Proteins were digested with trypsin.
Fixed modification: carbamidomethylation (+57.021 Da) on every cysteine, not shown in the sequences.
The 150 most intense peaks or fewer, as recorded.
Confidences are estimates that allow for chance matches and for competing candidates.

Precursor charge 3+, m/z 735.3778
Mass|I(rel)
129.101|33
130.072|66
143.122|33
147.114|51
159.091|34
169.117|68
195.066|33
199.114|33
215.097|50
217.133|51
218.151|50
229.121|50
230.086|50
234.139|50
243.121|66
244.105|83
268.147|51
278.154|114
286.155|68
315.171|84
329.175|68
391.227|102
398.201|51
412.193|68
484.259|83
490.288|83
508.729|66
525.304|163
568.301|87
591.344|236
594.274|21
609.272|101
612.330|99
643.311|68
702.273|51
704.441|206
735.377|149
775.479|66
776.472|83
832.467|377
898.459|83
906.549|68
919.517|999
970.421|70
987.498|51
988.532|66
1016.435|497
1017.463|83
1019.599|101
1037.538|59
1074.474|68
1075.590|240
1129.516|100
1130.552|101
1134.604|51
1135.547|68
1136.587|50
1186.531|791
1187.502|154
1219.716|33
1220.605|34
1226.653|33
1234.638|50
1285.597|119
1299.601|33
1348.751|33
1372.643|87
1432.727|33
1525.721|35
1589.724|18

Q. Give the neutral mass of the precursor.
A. Neutral mass: 2203.112 Da; formula: (m/z − 1.00728) × 3.

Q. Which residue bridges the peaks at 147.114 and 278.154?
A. The gap comes to 131.040. The residue that fits is methionine (M), residue mass 131.040.

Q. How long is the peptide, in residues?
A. A total of 21 residues.

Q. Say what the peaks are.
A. 147.11 y(1) +K, 278.15 y(2) +M, 391.23 y(3) +L, 490.29 y(4) +V, 591.34 y(5) +T, 704.44 y(6) +L, 775.48 y(7) +A, 832.47 y(8) +G, 919.52 y(9) +S, 1075.59 y(11) +GV, 1432.73 y(14) +EDL, 315.17 b(3) +KGE, 525.30 b(5) +PI, 612.33 b(6) +S, 1016.44 b(9) +CED, 508.73 b(9) 2+, 1129.52 b(10) +L, 1186.53 b(11) +G, 1285.60 b(12) +V, 643.31 b(12) 2+, 1372.64 b(13) +S, 129.10 y(1)-H2O, 898.46 b(18)-H2O 2+, 735.38 parent 3+, 229.12 internal DL, 329.18 internal SGAL, 702.27 internal PISCED

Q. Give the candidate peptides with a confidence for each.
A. KGEPISCEDLGVSGALTVLMK
Confidence in the match: 0.99